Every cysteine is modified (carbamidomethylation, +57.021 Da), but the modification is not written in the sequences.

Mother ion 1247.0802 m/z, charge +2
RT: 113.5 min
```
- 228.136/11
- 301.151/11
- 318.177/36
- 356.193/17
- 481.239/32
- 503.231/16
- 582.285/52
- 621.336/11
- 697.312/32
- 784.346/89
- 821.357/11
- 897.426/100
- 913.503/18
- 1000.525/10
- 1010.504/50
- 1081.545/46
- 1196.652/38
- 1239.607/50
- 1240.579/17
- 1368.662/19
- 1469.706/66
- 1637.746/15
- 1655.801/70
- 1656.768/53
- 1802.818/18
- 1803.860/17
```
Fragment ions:
mz,ion
897.426,y8
784.346,y7
1655.801,y15
1469.706,y14
582.285,y5
1010.504,y9
1239.607,y12
1081.545,y10
318.177,y3
697.312,y6
481.239,y4
1368.662,y13
356.193,b3
503.231,b4
821.357,b7-NH3
301.151,y3-NH3
228.136,b2
Ranking:
1) LNQM(+15.99)STFWTESAAILSDTYNGK - near certain, 99%
Modified residues: oxidation on M4
Formula: C109H165N27O38S
Share of listed intensity explained: 78%
Protein: Maltose/maltodextrin ABC transporter, sugar-binding protein MalX (malX, Q8DT28)
Location: 373-394
Taxon: Streptococcus mutans
Observed mass: 2492.146 Da
Residues the ladder does not order: L1-N2, S5-F7, S11-A12, N20-K22

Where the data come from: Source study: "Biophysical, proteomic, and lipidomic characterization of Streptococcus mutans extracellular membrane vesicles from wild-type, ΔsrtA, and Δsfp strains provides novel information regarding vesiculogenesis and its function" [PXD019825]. Sample from Streptococcus mutans serotype C. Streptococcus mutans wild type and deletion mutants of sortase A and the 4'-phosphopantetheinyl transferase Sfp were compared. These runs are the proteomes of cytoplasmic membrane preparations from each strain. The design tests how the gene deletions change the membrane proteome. Recorded for this sample: material: cytoplasmic membrane; medium: Terleckyj defined medium; genotype: sfp deletion. The sample was digested using trypsin. The measurements were made on Q Exactive HF.